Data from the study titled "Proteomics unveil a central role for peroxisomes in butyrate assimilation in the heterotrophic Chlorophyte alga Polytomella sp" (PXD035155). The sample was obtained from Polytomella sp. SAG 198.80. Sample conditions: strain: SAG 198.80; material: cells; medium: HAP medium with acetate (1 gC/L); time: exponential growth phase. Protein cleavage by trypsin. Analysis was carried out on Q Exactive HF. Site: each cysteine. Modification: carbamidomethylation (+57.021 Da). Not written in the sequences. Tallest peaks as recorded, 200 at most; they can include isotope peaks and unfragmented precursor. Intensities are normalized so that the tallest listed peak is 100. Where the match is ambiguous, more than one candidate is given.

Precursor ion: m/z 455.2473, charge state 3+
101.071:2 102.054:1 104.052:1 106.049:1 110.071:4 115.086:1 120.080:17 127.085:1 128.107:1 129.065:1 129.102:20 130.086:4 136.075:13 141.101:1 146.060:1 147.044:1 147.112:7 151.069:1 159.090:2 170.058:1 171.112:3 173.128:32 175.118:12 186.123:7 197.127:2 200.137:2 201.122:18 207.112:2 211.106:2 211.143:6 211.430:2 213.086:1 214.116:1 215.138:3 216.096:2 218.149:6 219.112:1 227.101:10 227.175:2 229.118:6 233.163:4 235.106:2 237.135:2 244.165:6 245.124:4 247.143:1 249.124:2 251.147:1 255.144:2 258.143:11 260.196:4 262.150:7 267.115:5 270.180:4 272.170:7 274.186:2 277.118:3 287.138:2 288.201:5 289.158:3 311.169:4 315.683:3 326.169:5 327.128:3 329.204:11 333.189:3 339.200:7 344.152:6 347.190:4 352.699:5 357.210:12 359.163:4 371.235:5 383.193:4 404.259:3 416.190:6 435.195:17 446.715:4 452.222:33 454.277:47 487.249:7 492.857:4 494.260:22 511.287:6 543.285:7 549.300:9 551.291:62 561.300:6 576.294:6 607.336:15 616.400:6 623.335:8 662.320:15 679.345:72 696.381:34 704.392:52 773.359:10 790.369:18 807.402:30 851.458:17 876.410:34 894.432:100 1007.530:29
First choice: SLGVLSQQVW[+3.9949]SR, 0.90
PTMs: oxidation to kynurenine on W10
Error: -4.0 ppm
Bond coverage: 10 of 11
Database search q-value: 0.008
Precursor neutral mass: 1362.720 Da
Labelled peaks: 101.071 (imm(Q)) | 159.090 (imm(W)) | 171.112 (int(LG)) | 173.128 (a2) | 175.118 (y1) | 201.122 (b2) | 216.096 (int(SQ)) | 245.124 (y2-NH3) | 258.143 (b3) | 262.150 (y2) | 270.180 (int(LGV)) | 339.200 (b4-H2O) | 344.152 (int(SQQ)) | 357.210 (b4) | 435.195 (y3-NH3) | 452.222 (y3) | 551.291 (y4) | 662.320 (y5-NH3) | 679.345 (y5) | 807.402 (y6) | 894.432 (y7) | 1007.530 (y8)